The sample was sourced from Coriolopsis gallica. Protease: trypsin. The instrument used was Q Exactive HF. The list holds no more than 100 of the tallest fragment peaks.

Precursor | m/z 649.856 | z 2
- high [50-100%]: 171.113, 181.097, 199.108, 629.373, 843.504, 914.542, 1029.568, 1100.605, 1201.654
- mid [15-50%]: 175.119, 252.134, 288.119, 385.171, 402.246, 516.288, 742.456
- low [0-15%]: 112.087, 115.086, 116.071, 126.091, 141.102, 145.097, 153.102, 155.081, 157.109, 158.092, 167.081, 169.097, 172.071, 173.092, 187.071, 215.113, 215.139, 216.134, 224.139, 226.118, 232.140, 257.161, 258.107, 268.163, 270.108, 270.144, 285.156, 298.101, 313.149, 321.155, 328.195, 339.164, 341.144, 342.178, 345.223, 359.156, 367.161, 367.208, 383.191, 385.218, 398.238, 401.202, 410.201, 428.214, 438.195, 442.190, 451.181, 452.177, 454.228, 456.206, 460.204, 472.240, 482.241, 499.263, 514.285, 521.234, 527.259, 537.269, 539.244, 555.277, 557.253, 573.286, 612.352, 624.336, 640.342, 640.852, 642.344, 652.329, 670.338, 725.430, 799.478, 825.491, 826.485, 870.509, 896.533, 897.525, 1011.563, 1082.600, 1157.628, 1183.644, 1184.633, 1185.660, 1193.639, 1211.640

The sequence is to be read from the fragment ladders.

Precursor m/z 649.856, charge 2+, neutral mass 1297.697 Da.

y fragments, read from the C-terminus, starting with one water and one proton (19.018):
y1 175.119: +156.101 = R
y2 232.140: +57.021 = G
y3 345.223: +113.083 = L/I
y4 402.246: +57.023 = G
y5 516.288: +114.042 = N
y6 629.373: +113.085 = L/I
y7 742.456: +113.083 = L/I
y8 843.504: +101.048 = T
y9 914.542: +71.038 = A
y10 1029.568: +115.026 = D
y11 1100.605: +71.037 = A
y12 1201.654: +101.049 = T
Subtract the last y ion from the whole peptide (MH+): 97.05 = P

The b series is read from the N-terminus and starts from a proton (1.007):
b2 199.108: +198.101 = a gap, perhaps P + T
b3 270.144: +71.036 = A
b4 385.171: +115.027 = D
b5 456.206: +71.035 = A
b6 557.253: +101.047 = T
b7 670.338: +113.085 = L/I

PTADATLINGLGR is the matched peptide, and its calculated mass is 1297.699 Da. These steps cannot tell L from I.

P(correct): 0.99
What each peak is:
- 171.113: a2
- 1100.605: y11
- 914.542: y9
- 843.504: y8
- 181.097: b2-H2O
- 629.373: y6
- 199.108: b2
- 1029.568: y10
- 1201.654: y12
- 742.456: y7
- 385.171: b4
- 516.288: y5
- 252.134: b3-H2O
- 402.246: y4
- 288.119: int(TAD)
- 175.119: y1
- 270.144: b3
- 232.140: y2
- 539.244: b6-H2O
- 499.263: y5-NH3
- 145.097: int(TA-CO)
- 173.092: int(TA)
- 428.214: a5
- 456.206: b5
- 367.161: b4-H2O
- 285.156: int(ING)
- 1183.644: y12-H2O
- 270.108: int(TAD-H2O)
- 1082.600: y11-H2O
- 155.081: int(TA-H2O)
- 438.195: b5-H2O
- 1184.633: y12-NH3
- 896.533: y9-H2O
- 652.329: b7-H2O
- 359.156: int(TADA)
- 897.525: y9-H2O isotope
- 215.113: y2-NH3
- 557.253: b6
- 1011.563: y10-H2O
- 345.223: y3
- 187.071: int(AD)
- 158.092: y1-NH3
- 612.352: y6-NH3
- 826.485: y8-NH3
- 112.087: imm(R-NH3)
- 825.491: y8-H2O
- 642.344: a7
- 215.139: int(TL)
- 670.338: b7
- 258.107: int(ADA)
- 401.202: int(DATL)
- 640.852: p-H2O++
- 328.195: y3-NH3
- 725.430: y7-NH3
- 398.238: int(LING)
- 385.218: y4-NH3
- 157.109: y1-H2O
- 172.071: int(NG)
- 342.178: int(NGLG)